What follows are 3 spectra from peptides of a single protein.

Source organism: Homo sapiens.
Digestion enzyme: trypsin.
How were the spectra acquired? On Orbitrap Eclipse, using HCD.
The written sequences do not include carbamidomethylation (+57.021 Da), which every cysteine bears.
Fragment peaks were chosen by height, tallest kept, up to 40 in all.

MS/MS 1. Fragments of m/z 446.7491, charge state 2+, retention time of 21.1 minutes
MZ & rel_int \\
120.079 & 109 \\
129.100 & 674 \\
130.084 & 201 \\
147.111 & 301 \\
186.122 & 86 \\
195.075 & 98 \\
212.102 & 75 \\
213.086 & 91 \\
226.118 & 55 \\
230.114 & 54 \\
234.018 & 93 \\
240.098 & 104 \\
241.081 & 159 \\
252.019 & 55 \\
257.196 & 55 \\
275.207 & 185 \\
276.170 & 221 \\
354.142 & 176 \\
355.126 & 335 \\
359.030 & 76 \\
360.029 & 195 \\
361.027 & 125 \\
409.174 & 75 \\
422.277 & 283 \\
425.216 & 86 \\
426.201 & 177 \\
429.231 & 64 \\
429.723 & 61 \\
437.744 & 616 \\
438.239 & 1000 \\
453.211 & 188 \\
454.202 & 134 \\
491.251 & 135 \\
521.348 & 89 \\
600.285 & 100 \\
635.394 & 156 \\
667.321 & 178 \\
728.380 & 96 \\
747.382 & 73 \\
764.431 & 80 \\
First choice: QENVFKK
Conf.: 0.99
Peak assignments: 147.11 is y1, 275.21 is y2, 422.28 is y3, 521.35 is y4, 635.39 is y5, 764.43 is y6, 130.08 is y1-NH3, 257.20 is y2-H2O, 240.10 is b2-H2O, 241.08 is b2-NH3, 354.14 is b3-H2O, 355.13 is b3-NH3, 453.21 is b4-H2O, 454.20 is b4-NH3, 600.29 is b5-H2O, 728.38 is b6-H2O, 230.11 is a2, 437.74 is p-H2O(2+), 438.24 is p-NH3(2+), 276.17 is FK internal, 120.08 is imm(F)

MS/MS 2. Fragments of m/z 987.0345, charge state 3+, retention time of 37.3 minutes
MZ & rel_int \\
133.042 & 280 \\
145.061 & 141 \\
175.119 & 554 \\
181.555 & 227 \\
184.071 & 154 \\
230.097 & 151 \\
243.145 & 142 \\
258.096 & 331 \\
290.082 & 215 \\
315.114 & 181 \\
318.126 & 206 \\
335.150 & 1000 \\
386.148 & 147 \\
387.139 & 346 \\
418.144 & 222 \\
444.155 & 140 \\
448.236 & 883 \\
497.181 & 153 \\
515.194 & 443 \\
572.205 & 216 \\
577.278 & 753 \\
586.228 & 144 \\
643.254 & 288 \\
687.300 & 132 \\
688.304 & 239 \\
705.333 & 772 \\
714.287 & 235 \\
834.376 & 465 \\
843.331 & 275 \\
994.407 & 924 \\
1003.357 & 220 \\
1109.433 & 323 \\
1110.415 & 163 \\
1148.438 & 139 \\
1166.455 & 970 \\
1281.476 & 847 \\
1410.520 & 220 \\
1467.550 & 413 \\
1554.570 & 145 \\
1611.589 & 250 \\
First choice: AGPCEQAECGSGGSGSGEDGDCEQELCR
Conf.: 0.99
Peak assignments: 175.12 is y1, 335.15 is y2, 448.24 is y3, 577.28 is y4, 705.33 is y5, 834.38 is y6, 994.41 is y7, 1109.43 is y8, 1166.46 is y9, 1281.48 is y10, 1410.52 is y11, 1467.55 is y12, 1554.57 is y13, 1611.59 is y14, 386.15 is b4, 515.19 is b5, 643.25 is b6, 714.29 is b7, 843.33 is b8, 1003.36 is b9, 318.13 is y2-NH3, 688.30 is y5-NH3, 1148.44 is y9-H2O, 497.18 is b5-H2O, 145.06 is GS internal, 290.08 is CE internal, 315.11 is GPC internal, 444.16 is GPCE internal, 586.23 is PCEQA internal, 133.04 is imm(C(cam))

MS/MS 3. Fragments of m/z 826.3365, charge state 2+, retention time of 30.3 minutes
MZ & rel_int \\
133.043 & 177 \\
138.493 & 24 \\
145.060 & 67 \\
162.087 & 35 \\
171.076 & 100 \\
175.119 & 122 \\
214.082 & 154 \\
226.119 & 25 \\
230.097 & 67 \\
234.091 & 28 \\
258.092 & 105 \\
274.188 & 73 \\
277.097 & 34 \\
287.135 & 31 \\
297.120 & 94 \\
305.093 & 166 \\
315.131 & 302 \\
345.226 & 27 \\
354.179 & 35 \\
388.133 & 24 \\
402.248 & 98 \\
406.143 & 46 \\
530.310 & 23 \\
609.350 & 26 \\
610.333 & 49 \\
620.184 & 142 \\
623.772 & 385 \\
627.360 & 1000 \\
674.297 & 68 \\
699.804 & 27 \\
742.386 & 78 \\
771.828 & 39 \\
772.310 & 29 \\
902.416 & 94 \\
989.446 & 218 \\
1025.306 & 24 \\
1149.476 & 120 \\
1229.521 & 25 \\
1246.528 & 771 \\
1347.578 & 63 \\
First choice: SGCTPCSCDPQGAVR
Conf.: 0.99
Peak assignments: 175.12 is y1, 274.19 is y2, 345.23 is y3, 402.25 is y4, 530.31 is y5, 627.36 is y6, 742.39 is y7, 902.42 is y8, 989.45 is y9, 1149.48 is y10, 1246.53 is y11, 623.77 is y11(2+), 1347.58 is y12, 674.30 is y12(2+), 145.06 is b2, 305.09 is b3, 406.14 is b4, 1025.31 is b9, 610.33 is y6-NH3, 1229.52 is y11-NH3, 388.13 is b4-H2O, 277.10 is a3, 226.12 is PQ internal, 230.10 is PC-CO internal, 258.09 is PC internal, 354.18 is PQGA internal, 620.18 is PCSCD internal, 133.04 is imm(C(cam))

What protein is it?
Agrin (AGRN, O00468).